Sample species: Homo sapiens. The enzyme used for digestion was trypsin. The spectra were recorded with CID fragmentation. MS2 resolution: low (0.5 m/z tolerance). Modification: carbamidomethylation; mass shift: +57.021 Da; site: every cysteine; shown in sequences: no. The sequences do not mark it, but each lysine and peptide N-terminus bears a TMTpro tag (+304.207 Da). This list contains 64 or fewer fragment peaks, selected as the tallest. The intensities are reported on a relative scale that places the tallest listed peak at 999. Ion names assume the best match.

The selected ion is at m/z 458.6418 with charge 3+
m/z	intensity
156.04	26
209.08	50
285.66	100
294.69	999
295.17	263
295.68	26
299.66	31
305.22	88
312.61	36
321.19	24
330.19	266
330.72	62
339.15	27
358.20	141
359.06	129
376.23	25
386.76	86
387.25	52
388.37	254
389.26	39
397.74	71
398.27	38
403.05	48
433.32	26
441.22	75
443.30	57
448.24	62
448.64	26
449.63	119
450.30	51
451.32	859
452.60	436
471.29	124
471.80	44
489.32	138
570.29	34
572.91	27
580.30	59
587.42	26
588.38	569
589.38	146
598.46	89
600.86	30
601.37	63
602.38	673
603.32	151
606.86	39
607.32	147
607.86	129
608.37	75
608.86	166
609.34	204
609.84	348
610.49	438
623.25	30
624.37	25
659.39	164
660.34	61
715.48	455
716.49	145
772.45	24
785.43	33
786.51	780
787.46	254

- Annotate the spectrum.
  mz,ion
294.69,y2++
330.19,y3++
358.20,b4++
376.23,b1
386.76,y4++
433.32,y1-H2O
443.30,y5++
451.32,y1
452.60,parent-H2O+++
471.29,b2-H2O
489.32,b2
588.38,y2
589.38,y2 iso1
602.38,b3
603.32,b3 iso1
659.39,y3
660.34,y3 iso1
715.48,b4
716.49,b4 iso1
772.45,y4
786.51,b5
787.46,b5 iso1

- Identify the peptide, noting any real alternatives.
  ALLLAHK 0.99

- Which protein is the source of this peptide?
  Protein timeless homolog (TIMELESS, Q9UNS1), residues 1136 to 1142.

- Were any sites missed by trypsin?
  Count: 0.